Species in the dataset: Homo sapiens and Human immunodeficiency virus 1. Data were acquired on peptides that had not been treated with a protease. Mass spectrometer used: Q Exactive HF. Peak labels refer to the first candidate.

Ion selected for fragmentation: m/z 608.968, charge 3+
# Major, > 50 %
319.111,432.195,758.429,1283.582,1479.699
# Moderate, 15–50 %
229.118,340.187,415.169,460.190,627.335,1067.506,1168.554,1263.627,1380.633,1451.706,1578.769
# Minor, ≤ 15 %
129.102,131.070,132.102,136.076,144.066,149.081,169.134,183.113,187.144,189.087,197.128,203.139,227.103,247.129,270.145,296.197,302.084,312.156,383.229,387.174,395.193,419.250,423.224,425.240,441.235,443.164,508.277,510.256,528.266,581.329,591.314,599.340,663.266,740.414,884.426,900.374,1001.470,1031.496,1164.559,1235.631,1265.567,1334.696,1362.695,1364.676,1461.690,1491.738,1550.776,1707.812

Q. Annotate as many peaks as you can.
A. 247.129 y2 +EV, 884.426 b7, 1031.496 b8 +F, 1168.554 b9 +H, 1283.582 b10 +D, 1380.633 b11 +P, 1479.699 b12 +V, 1578.769 b13 +V, 1707.812 b14 +E, 229.118 y2-H2O, 1265.567 b10-H2O, 1461.690 b12-H2O, 189.087 a2, 1451.706 a12, 1550.776 a13, 296.197 int. PVV, 312.156 int. DPV, 425.240 int. PVVE

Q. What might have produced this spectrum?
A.
1. DTPWLRDFHDPVVEV 99%

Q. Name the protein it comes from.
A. CMRF35-like molecule 8 (CD300A, Q9UGN4, Homo sapiens), residues 106 to 120.

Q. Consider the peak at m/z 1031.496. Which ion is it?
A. mz=1031.496; ion=b8; description=the first 8 residues (DTPWLRDF), charge 1+

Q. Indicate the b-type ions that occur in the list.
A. b7, b8, b9, b10, b11, b12, b13 and b14.

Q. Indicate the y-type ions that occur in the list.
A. y2.